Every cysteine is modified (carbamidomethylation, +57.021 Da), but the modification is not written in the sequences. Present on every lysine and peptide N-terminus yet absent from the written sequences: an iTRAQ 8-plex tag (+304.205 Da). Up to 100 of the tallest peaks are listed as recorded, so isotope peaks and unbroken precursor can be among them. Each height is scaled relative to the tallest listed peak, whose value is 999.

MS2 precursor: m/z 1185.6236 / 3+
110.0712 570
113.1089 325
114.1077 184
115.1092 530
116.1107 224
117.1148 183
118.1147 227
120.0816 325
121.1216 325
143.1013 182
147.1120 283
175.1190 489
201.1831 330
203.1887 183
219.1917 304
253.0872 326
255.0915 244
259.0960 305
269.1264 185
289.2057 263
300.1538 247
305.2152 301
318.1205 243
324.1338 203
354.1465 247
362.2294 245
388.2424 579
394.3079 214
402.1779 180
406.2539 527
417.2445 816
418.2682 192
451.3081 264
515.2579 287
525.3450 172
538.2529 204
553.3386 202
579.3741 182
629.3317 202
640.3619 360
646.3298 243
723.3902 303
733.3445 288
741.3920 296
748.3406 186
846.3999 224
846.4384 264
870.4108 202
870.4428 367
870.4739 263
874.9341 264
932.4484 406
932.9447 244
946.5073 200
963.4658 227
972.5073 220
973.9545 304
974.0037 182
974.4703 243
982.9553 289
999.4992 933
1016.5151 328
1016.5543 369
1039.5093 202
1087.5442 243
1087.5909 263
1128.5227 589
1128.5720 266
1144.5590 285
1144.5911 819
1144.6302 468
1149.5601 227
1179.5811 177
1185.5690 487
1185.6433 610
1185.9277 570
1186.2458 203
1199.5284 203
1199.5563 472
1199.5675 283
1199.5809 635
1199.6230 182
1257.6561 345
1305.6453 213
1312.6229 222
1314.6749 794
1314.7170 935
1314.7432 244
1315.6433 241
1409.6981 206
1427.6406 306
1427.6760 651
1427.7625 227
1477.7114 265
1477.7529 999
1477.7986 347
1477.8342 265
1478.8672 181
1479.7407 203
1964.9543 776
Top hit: TFSTEEEALDLAHDTIYGLGAAVISNDLER - very strong
Mods: only the fixed ones
Chemical formula: C148[13C]7H244N39[15N]O55
Calculated monoisotopic mass: 3553.7731 Da
Error: +21.3 ppm
Precursor neutral mass: 3553.849 Da
Stretches of unproven order: L9-D10, L11-A12, S25-D27, L28-E29
Fragment assignments: immonium H 110.0712 | reporter 113.1089 | reporter 114.1077 | reporter 115.1092 | reporter 116.1107 | reporter 117.1148 | reporter 118.1147 | reporter 121.1216 | y1 175.1190 | int(ALD) 300.1538 | b1 406.2539 | y3 417.2445 | b2 553.3386 | y12++ 629.3317 | b3 640.3619 | b4-H2O 723.3902 | y6 733.3445 | b4 741.3920 | y7 846.4384 | b5 870.4428 | b13++ 874.9341 | b14++ 932.4484 | b14++ isotope 932.9447 | y18++ 972.5073 | b15-H2O++ 973.9545 | b15++ 982.9553 | b6 999.4992 | y9 1016.5543 | b16++ 1039.5093 | y10 1087.5909 | b7 1128.5227 | y11 1144.5911 | b18++ 1149.5601 | prec-H2O+++ 1179.5811 | b8 1199.5675 | y12 1257.6561 | b22++ 1305.6453 | y13 1314.7170 | b10-H2O 1409.6981 | b10 1427.6760 | y14 1477.7529 | b15 1964.9543

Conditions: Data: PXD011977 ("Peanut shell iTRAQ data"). Source organism: Arachis hypogaea. Cleaved with trypsin. Instrument | TripleTOF 5600.